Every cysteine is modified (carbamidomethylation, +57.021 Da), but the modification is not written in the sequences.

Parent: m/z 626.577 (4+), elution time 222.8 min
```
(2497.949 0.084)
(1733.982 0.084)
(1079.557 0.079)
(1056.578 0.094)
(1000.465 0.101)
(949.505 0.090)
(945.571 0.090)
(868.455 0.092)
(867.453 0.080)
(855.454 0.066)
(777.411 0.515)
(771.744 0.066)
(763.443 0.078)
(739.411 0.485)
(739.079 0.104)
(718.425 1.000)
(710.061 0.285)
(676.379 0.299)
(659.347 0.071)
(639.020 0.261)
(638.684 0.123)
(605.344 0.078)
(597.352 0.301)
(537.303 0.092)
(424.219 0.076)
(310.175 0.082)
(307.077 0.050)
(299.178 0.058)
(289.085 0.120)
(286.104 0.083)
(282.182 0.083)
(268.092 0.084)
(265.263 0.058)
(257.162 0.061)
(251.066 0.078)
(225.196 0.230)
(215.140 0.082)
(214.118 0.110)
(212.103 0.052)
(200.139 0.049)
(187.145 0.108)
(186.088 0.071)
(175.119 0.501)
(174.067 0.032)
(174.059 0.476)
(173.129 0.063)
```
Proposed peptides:
1. [Acetyl]-MDSTLTASEIRQRFIDFFKR: fairly high
Elemental formula: C111H175N31O33S; Calculated monoisotopic mass: 2502.2689 Da; Matched intensity: 43%; Bonds covered: 8 of 19; Organism: Homo sapiens
Interpreted peaks:
- 174.059: b1
- 175.119: y1
- 289.085: b2
- 299.178: y4(2+)
- 597.352: y4
- 638.684: y15(3+)
- 639.020: y15(3+) isotope
- 676.379: y16(3+)
- 710.061: y17(3+)
- 739.079: y18(3+)
- 763.443: y11(2+)
- 777.411: y19(3+)

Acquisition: Material from Homo sapiens was analysed. Sample details: material: colon mucosa biopsy (sigmoid); clinical group: ulcerative colitis (non-inflamed tissue); method: nanoLC C18, Q Exactive Plus, positive DDA, label-free. Proteins were cut into peptides with trypsin. Precursor fragmentation: HCD.